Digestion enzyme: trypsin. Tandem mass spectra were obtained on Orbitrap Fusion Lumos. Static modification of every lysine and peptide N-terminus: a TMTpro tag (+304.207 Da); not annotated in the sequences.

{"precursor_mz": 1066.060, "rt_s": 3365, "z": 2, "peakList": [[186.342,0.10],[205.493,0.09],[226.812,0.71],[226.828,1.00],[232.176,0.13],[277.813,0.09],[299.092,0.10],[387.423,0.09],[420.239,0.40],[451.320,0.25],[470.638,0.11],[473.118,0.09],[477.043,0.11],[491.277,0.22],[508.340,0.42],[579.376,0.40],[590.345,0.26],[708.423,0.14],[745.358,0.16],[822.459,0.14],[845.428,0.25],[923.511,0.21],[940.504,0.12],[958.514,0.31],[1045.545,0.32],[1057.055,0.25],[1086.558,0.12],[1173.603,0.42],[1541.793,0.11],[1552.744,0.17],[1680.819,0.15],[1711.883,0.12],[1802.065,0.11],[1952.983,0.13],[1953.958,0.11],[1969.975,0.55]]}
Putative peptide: DAVN(-17.03)GTISYTNEAGK (prob. 70%)
Peak assignments: 451.320 [y1]; 508.340 [y2]; 579.376 [y3]; 708.423 [y4]; 822.459 [y5]; 923.511 [y6]; 1086.558 [y7]; 1173.603 [y8]; 1711.883 [y14]; 420.239 [b1]; 491.277 [b2]; 590.345 [b3]; 845.428 [b6]; 958.514 [b7]; 1045.545 [b8]; 1552.744 [b12]; 1680.819 [b14]; 940.504 [b7-H2O]; 1057.055 [precursor-H2O(2+)]